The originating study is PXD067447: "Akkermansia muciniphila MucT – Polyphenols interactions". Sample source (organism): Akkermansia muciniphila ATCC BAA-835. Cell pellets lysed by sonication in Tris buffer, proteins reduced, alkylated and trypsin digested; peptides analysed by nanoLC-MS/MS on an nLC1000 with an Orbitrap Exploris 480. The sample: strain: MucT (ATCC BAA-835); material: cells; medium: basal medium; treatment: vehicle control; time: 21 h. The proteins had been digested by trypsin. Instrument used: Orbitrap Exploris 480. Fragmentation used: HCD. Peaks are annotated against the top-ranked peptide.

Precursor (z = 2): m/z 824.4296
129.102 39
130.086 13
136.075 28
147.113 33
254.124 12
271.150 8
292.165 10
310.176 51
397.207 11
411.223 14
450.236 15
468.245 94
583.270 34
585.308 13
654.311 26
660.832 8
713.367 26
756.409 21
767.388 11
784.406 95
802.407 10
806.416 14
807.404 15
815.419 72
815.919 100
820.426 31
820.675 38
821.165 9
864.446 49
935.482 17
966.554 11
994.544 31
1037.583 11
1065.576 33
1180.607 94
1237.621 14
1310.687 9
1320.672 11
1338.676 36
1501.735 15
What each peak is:
129.102: y1-H2O
130.086: y1-NH3
136.075: imm(Y)
147.113: y1
254.124: b2-NH3
271.150: b2
292.165: y2-H2O
310.176: y2
397.207: int. PLAD
411.223: y3
450.236: y4-H2O
468.245: y4
583.270: y5
585.308: b5
654.311: y6
660.832: b13-H2O++
713.367: b6
756.409: a7
767.388: y7
784.406: b7
815.419: precursor-H2O++
815.919: precursor-NH3++
864.446: y8
935.482: y9
994.544: b9
1037.583: a10
1065.576: b10
1180.607: b11
1237.621: b12
1310.687: a13
1320.672: b13-H2O
1338.676: b13
1501.735: b14
Leading candidate: NRVSQQAPLADGTYK
Certainty: 0.99
Other candidates: none close
PTMs: none
Formula: C70H114N22O24
Intensity explained: 89%
Cleavages seen: 11 of 14
Protein match: Uncharacterized protein (Amuc_1985, B2UNT0)
Species: Akkermansia muciniphila
Precursor neutral mass: 1646.845 Da